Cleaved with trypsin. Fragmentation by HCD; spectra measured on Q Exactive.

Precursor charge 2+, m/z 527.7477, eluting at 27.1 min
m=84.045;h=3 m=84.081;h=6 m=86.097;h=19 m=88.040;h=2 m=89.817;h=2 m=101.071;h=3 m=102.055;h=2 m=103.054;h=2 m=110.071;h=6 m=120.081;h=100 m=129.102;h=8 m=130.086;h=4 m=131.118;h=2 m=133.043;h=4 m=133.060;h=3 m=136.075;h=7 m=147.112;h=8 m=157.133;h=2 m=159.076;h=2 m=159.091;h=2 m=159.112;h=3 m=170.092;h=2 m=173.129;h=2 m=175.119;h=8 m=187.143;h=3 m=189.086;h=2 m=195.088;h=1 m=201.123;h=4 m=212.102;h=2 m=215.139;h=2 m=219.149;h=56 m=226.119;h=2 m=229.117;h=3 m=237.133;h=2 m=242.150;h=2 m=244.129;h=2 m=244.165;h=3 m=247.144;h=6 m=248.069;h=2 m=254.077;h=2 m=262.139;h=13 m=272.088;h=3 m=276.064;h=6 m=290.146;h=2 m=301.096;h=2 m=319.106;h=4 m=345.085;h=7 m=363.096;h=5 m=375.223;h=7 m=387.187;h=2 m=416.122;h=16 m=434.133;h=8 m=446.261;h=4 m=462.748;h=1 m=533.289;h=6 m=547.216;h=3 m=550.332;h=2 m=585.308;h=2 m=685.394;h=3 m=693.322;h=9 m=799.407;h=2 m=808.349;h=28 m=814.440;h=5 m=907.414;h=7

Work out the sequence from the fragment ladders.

Precursor: m/z 527.7477; charge: 2+; neutral mass: 1053.481 Da.

Beginning at water plus a proton (19.018), read the y ions from the C-terminus:
y1 147.112: +128.094 = K
y2 262.139: +115.027 = D
y3 375.223: +113.084 = L/I
y4 446.261: +71.038 = A
y5 533.289: +87.028 = S
y6 693.322: +160.033 = C(+57.02)
y7 808.349: +115.027 = D
y8 907.414: +99.065 = V
Delta mass, final y ion to intact peptide (MH+): 147.07 = F

Peptide: FVDC(cam)SAIDK | calculated mass: 1053.480 Da. Telling L from I takes more than these masses.

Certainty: 99%
Interpreted peaks: 120.081 F immonium | 219.149 a2 | 808.349 y7 | 86.097 L/I immonium | 262.139 y2 | 693.322 y6 | 147.112 y1 | 129.102 y1-H2O | 434.133 DC(cam)SA internal | 375.223 y3 | 907.414 y8 | 345.085 DC(cam)S-H2O internal | 276.064 DC(cam) internal | 84.081 K-NH3 immonium | 247.144 b2 | 533.289 y5 | 363.096 DC(cam)S internal | 319.106 C(cam)SA internal | 201.123 ID-CO internal | 446.261 y4 | 133.043 C(cam) immonium | 130.086 y1-NH3 | 229.117 ID internal | 248.069 C(cam)S internal | 301.096 C(cam)SA-H2O internal | 88.040 D immonium | 387.187 SAID internal | 159.076 SA internal | 244.129 y2-H2O